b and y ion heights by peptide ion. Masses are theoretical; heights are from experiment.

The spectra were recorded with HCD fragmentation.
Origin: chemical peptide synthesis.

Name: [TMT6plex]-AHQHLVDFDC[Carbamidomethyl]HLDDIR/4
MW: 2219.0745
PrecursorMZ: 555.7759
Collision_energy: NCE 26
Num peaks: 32
175.119 8 y1
219.637 1 b2^2
283.666 5 b3^2
288.203 97 y2
301.207 1 b1
352.195 38 b4^2
384.704 7 y6^2
403.230 3 y3
408.738 35 b5^2
431.558 1 b9^3
438.266 14 b2
458.272 14 b6^2
464.719 46 y7^2
515.785 19 b7^2
518.257 16 y4
522.232 2 y8^2
530.588 18 b11^3
552.260 12 y13^3
566.325 20 b3
568.282 5 b12^3
595.767 9 y9^2
606.625 5 b13^3
631.341 20 y5
644.967 100 b14^3
646.833 56 b9^2
653.280 9 y10^2
702.814 32 y11^2
726.848 15 b10^2
759.356 20 y12^2
768.400 5 y6
795.378 3 b11^2
827.886 4 y13^2

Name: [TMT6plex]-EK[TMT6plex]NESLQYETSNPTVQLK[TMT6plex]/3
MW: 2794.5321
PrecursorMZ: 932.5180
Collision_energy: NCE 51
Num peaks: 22
358.739 10 b2^2
359.213 43 b1
376.276 100 y1
415.760 22 b3^2
480.282 84 b4^2
489.360 57 y2
523.798 81 b5^2
558.335 5 y8^2
580.340 22 b6^2
617.418 24 y3
644.369 29 b7^2
673.380 11 y10^2
716.471 23 b2
725.901 1 b8^2
790.422 2 b9^2
817.534 3 y5
830.514 19 b3
914.587 4 y6
959.556 20 b4
1046.588 16 b5
1159.672 5 b6
1287.731 2 b7

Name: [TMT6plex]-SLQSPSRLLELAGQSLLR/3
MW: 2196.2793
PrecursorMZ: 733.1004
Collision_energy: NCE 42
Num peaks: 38
175.119 100 y1
288.203 11 y2
317.202 33 b1
401.287 7 y3
430.286 26 b2
488.319 8 y4
493.285 24 b7^2
493.785 10 y9^2
549.827 6 b8^2
550.327 5 y10^2
558.345 43 b3
606.369 7 b9^2
606.869 3 y11^2
616.378 5 y5
645.377 53 b4
670.890 47 b10^2
673.399 23 y6
684.920 2 y12^2
728.436 7 y13^2
744.436 33 y7
762.951 24 b12^2
776.962 8 y14^2
791.462 23 b13^2
820.478 6 y15^2
829.462 7 b6
855.491 23 b14^2
857.520 32 y8
884.507 9 y16^2
899.007 15 b15^2
941.049 7 y17^2
955.549 2 b16^2
985.563 5 b7
986.563 24 y9
1012.091 8 b17^2
1099.647 16 y10
1212.731 14 y11
1340.774 1 b10
1581.916 1 b13

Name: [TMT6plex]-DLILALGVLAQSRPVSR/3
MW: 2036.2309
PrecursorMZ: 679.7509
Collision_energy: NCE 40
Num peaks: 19
175.119 78 y1
262.151 10 y2
345.197 68 b1
415.236 8 y7^2
458.281 100 b2
571.365 80 b3
585.341 12 y11^2
677.402 21 y13^2
733.944 25 y14^2
755.486 92 b5
790.490 40 b13^2
847.028 39 y16^2
868.570 19 b6
900.501 13 y8
925.592 75 b7
932.067 9 b16^2
1013.585 14 y9
1024.660 13 b8
1169.675 9 y11